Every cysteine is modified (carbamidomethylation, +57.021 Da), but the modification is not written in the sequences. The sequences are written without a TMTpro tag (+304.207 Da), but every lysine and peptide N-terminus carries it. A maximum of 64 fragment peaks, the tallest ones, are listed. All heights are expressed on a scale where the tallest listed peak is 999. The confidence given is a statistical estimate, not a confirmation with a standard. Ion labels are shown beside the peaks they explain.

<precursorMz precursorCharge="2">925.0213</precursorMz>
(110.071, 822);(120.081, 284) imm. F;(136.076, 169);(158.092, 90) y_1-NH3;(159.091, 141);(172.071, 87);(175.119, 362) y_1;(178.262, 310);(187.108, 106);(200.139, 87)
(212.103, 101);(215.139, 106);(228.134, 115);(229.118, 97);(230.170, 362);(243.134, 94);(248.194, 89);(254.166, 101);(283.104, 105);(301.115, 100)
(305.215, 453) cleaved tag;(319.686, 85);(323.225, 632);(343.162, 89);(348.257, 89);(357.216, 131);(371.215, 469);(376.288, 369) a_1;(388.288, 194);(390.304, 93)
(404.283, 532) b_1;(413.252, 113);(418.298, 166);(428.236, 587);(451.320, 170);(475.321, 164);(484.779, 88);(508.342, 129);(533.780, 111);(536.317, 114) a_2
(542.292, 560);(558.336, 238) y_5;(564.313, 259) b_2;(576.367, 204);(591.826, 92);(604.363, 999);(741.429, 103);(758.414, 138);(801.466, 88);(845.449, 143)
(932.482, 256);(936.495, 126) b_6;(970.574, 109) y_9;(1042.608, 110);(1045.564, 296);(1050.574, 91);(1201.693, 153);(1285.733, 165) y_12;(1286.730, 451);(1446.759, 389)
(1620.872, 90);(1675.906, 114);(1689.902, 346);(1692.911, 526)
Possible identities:
* VCPFAGILENGIVR - 90%
PTMs: only the fixed ones
Monoisotopic mass: 1848.0252 Da
Error: +1.5 ppm
Neutral mass: 1848.028 Da

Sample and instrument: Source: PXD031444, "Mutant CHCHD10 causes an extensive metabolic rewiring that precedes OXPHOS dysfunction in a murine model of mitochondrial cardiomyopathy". Source species: Mus musculus. Recorded for this sample: material: heart. The sample was digested using trypsin. Instrument: Orbitrap Fusion Lumos, HCD.